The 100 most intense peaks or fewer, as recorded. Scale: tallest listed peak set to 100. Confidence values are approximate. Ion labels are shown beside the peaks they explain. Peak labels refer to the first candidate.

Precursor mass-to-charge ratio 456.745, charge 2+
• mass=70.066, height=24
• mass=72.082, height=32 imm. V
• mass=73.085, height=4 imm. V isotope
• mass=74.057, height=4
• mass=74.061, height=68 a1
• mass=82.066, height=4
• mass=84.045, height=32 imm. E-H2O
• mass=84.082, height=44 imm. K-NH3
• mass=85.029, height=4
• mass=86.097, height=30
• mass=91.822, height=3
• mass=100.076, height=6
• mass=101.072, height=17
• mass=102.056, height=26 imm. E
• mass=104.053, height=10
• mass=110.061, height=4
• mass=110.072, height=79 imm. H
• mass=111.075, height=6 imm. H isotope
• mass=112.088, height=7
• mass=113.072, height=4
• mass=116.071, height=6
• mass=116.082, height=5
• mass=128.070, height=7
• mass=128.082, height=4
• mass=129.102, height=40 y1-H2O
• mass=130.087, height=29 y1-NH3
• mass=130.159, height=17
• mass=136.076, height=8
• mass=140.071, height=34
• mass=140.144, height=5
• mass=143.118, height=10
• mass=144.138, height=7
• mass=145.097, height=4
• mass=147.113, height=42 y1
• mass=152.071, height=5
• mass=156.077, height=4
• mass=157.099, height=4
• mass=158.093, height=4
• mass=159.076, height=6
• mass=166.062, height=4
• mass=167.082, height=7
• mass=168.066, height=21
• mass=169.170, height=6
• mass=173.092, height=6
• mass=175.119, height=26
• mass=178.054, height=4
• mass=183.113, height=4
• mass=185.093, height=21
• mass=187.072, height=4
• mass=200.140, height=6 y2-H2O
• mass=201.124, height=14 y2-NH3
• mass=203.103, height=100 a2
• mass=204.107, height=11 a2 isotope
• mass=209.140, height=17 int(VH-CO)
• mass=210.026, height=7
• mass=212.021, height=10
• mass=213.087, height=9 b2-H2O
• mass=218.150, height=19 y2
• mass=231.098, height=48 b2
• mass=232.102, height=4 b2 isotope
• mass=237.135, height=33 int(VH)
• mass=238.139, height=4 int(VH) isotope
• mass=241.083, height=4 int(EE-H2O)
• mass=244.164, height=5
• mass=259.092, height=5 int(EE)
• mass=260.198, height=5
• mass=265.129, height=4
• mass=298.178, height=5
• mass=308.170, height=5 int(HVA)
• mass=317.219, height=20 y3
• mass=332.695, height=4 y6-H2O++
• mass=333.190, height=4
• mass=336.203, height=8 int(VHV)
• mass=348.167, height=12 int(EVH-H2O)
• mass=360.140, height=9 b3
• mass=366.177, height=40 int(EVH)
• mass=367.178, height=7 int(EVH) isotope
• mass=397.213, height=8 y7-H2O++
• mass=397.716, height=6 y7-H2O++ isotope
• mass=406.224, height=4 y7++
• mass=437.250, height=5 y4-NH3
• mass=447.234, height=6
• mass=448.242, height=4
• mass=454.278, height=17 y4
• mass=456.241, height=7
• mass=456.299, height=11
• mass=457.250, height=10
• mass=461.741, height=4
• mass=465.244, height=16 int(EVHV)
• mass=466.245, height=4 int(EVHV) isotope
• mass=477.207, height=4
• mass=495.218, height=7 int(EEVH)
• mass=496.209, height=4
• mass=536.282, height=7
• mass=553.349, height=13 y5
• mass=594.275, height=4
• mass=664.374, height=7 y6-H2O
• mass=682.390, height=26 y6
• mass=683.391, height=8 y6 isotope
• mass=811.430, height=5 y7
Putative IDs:
1) TEEVHVAK 99%
PTMs: none
Intensity explained: 67%
Backbone bonds with an ion: 7 of 7
Source protein: Ribonuclease E (rne, A0R152)
Protein positions: 846-853
Species: Mycolicibacterium smegmatis
Precursor neutral mass: 911.475 Da

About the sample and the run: The sample analysed here came from Mycolicibacterium smegmatis MC2 155. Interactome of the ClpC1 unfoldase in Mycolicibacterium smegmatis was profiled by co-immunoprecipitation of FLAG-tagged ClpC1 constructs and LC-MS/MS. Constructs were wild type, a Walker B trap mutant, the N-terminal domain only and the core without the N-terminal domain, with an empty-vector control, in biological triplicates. Sample conditions: strain: MC2155; treatment: anti-FLAG co-immunoprecipitation. Enzyme: trypsin. These spectra were measured on Q Exactive.